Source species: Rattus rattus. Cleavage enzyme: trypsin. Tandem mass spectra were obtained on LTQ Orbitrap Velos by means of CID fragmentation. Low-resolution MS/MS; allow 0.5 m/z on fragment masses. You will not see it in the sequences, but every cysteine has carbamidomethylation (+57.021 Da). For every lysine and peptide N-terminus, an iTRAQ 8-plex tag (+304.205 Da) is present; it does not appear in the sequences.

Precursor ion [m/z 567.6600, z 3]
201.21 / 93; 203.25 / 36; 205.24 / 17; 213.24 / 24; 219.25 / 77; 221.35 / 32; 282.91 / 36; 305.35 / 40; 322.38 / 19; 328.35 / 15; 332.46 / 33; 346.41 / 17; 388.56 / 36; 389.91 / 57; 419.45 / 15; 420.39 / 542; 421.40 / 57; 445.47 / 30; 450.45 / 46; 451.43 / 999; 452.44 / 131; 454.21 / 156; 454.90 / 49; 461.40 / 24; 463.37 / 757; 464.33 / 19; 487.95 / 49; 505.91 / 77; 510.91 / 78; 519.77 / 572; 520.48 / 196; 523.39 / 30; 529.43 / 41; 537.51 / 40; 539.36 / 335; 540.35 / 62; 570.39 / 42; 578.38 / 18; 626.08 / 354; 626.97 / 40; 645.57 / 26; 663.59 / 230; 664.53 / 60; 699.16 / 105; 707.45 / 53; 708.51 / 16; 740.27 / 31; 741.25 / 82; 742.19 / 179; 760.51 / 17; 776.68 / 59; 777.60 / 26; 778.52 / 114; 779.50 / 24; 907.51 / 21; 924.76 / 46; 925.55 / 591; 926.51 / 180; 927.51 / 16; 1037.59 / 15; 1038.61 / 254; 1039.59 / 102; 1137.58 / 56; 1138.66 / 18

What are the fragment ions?
mz,ion
451.43,y(1)
282.91,y(2) 2+
663.59,y(3)
332.46,y(3) 2+
776.68,y(4)
420.39,b(1)
578.38,b(3)
707.45,b(4)
778.52,b(5)
389.91,b(5) 2+
925.55,b(6)
463.37,b(6) 2+
1038.61,b(7)
519.77,b(7) 2+
1137.58,b(8)
626.08,b(9) 2+
645.57,y(3)-H2O
907.51,b(6)-H2O
510.91,b(7)-H2O 2+
454.21,b(6)-H2O 2+ or y(5)-NH3 2+
421.40,b(1) M+1
452.44,y(1) M+1
664.53,y(3) M+1
708.51,b(4) M+1
777.60,y(4) M+1
779.50,b(5) M+1
926.51,b(6) M+1
1039.59,b(7) M+1
1138.66,b(8) M+1

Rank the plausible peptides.
1. DGTEAM[+15.9949]LVLK | 0.99